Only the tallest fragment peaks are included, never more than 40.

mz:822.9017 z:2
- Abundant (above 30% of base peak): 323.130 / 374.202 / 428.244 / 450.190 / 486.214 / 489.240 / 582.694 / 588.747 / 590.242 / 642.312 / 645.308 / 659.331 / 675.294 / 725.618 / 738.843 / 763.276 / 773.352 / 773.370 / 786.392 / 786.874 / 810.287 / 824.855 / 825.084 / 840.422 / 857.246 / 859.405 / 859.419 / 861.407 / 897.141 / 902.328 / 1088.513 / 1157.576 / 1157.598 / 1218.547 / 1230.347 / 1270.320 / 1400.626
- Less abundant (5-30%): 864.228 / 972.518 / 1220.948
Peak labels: 489.240 [y4] | 675.294 [y6 +AD] | 859.419 [y8 +AI] | 1088.513 [y10 +TQ] | 773.370 [y14 2+] | 428.244 [b4] | 786.392 [b7 +ETQ] | 1400.626 [y13-NH3]
Best candidate: VKAEETQAIADDAQR
Match probability: 90%
Mods: none
Elemental formula: C67H113N21O27
Precursor error: -13.8 ppm
Matched intensity: 23%
Stretches of unproven order: K2-E4, T6-Q7, A8-I9, A10-D11, D12-R15

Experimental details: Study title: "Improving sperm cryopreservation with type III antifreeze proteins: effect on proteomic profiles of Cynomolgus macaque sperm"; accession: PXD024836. Sample details: organism: Macaca fascicularis; material: sperm. Peptides were produced with trypsin as the protease. The peptides were measured on timsTOF Pro.